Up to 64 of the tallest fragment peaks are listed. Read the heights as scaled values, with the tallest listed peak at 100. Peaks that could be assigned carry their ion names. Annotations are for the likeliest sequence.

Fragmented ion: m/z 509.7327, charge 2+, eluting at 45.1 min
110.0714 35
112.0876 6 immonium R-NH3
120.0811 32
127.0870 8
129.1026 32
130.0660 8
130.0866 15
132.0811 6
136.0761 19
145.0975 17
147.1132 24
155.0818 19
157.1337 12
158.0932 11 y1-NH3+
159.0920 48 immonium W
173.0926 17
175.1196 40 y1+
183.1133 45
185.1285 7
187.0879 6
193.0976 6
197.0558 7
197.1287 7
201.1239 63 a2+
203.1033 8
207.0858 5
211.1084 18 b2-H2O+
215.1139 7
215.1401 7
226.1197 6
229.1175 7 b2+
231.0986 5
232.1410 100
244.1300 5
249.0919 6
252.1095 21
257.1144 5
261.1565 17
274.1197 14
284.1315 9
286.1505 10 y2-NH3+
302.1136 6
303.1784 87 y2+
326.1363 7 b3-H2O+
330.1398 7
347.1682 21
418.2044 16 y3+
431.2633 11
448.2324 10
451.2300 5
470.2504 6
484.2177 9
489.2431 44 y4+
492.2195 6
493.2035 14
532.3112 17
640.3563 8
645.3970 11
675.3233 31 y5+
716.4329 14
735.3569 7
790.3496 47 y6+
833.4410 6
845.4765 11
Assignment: EVDWADQR [99%]
PTMs: none
Formula: C43H63N13O16
Matched intensity: 38%
Species: Bombyx mori

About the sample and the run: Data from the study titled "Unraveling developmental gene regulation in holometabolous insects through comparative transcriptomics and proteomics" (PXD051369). The sample material stems from Bombyx mori. Sample details: material: whole animal; time: pupa, day 3 post-pupation; stage: pupa. The sample was digested using trypsin. Peptides were fragmented with HCD and the spectra were recorded on Orbitrap Exploris 480.